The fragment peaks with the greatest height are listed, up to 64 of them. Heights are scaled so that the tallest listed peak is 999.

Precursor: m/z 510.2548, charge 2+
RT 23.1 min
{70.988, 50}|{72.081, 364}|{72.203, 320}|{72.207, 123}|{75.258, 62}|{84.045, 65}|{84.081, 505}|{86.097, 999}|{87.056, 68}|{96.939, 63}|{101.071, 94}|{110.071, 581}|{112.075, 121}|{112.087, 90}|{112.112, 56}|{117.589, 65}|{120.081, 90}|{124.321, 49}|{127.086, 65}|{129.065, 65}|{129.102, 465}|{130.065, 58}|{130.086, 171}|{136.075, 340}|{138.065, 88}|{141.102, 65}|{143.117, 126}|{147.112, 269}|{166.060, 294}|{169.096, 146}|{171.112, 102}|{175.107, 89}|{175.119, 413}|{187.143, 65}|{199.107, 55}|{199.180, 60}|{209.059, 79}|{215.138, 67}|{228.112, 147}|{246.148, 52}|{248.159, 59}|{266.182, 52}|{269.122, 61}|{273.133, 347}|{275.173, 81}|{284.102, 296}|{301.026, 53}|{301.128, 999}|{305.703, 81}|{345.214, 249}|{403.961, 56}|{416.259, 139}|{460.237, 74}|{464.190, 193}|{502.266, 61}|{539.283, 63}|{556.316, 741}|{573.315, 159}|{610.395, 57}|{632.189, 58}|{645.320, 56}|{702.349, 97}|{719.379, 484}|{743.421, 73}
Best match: YHYPGNIR [very likely]
Modified residues: none | Chemical formula: C47H66N14O12 | Mass error: -3.3 ppm | Bond coverage: 3 of 7 | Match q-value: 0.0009 | Protein match: Acetoacetate metabolism regulatory protein AtoC (atoC, A0A0K2GF92) | Organism: Nitrospira moscoviensis
Fragment annotation: 86.10 -> Imm-L/I | 87.06 -> Imm-N | 110.07 -> Imm-H | 112.09 -> Imm-R-NH3 | 136.08 -> Imm-Y | 175.12 -> y1 | 269.12 -> internal PGN | 273.13 -> a2 | 301.13 -> b2 | 464.19 -> b3 | 556.32 -> y5 | 702.35 -> y6-NH3 | 719.38 -> y6

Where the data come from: Sample organism: Nitrospira moscoviensis. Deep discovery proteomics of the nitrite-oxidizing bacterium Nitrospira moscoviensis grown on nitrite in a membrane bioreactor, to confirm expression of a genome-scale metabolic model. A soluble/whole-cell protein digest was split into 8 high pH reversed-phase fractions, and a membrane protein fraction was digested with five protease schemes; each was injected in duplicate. Conditions of this sample: run type: fraction series; strain: M-1; genome: NZ_CP011801.1; material: cells; medium: NOB mineral salts medium with nitrite; setting: membrane bioreactor, steady state; extract: soluble protein fraction, high pH reversed-phase fractionated; fraction: high pH fraction 3. Proteolytic enzyme: trypsin. Mass spectrometer: Q Exactive.